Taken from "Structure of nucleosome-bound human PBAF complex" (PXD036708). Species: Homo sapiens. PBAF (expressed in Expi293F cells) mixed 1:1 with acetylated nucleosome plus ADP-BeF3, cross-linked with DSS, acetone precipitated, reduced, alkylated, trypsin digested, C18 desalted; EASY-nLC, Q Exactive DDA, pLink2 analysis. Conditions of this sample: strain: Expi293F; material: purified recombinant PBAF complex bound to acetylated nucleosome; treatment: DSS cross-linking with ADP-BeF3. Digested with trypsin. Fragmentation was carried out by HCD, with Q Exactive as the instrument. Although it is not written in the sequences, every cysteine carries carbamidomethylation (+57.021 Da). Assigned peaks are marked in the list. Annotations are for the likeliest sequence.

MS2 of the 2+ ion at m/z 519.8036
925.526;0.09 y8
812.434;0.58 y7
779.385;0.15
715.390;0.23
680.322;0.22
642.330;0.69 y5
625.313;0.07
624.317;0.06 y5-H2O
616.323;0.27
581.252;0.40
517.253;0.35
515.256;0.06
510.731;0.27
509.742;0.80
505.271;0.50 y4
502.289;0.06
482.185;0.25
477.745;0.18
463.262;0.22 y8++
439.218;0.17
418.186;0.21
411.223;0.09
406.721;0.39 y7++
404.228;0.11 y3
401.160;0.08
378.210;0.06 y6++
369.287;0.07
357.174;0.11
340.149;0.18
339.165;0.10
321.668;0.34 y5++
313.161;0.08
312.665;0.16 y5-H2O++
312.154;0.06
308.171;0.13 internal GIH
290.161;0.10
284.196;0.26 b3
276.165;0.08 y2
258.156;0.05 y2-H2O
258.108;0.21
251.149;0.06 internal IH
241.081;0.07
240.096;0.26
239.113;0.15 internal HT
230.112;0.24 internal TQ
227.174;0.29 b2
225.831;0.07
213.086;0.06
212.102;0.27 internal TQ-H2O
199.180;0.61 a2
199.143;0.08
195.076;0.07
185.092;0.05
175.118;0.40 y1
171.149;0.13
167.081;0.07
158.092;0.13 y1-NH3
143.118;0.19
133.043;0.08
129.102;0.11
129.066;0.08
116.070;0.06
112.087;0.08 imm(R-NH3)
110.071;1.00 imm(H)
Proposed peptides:
1) LLGIHTQTR | 99%
Mods: none | Theoretical neutral mass: 1037.5982 Da | Precursor error: -5.3 ppm | Explained intensity: 53% | Cleavages seen: 8 of 8 | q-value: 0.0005 | Neutral mass: 1037.593 Da | Residues the ladder does not order: none